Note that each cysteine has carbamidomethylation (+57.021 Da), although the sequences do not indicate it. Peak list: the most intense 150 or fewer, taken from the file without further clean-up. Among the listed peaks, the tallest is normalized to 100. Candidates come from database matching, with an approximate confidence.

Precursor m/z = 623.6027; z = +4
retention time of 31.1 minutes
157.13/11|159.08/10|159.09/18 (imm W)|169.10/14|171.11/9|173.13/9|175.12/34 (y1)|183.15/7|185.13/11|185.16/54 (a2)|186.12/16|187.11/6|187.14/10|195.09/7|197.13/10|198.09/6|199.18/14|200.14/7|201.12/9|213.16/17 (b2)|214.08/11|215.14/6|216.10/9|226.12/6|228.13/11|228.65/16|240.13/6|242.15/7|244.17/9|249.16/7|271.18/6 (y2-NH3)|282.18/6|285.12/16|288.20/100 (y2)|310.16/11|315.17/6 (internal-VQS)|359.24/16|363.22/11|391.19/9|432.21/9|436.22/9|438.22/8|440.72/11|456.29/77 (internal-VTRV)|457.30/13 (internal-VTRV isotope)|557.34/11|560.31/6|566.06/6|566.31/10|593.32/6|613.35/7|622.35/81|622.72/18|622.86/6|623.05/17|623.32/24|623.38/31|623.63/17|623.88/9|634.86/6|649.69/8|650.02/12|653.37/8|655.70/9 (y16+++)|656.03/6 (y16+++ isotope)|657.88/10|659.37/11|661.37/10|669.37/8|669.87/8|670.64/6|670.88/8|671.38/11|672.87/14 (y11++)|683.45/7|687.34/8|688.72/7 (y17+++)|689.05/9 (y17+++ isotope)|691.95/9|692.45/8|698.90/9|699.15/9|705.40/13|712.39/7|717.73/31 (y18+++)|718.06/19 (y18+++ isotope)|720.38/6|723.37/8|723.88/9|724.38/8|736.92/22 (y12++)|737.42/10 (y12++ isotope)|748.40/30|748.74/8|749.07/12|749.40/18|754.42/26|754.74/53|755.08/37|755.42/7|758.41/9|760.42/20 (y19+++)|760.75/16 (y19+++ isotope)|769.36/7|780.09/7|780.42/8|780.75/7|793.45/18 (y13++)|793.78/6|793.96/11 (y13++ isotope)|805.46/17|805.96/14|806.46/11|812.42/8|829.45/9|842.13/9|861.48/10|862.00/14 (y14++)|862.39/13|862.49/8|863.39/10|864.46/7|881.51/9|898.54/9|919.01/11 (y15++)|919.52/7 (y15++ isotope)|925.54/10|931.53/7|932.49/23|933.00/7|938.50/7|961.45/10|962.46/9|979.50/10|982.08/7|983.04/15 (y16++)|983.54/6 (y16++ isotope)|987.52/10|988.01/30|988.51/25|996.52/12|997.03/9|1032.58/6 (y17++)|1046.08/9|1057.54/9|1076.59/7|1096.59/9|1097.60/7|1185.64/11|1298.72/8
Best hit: LVQSVQNHIKSVNWVTRVDLR
P(correct): 99%
Not ruled out: -
Mass error: -0.1 ppm
Share of listed intensity explained: 29%
Bond coverage: 11 of 20
Neutral mass: 2490.382 Da
Order taken from the database: L1-V2, S11-D19

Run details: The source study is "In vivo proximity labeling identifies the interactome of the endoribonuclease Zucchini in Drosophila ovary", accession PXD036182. Organism(s): Drosophila melanogaster. Experimental condition: material: ovary; genotype: transgenic Zucchini-TurboID; treatment: bait: Zucchini-TurboID; extract: streptavidin-enriched biotinylated peptides. Protease used: trypsin. Recorded with HCD fragmentation (instrument: Orbitrap Eclipse).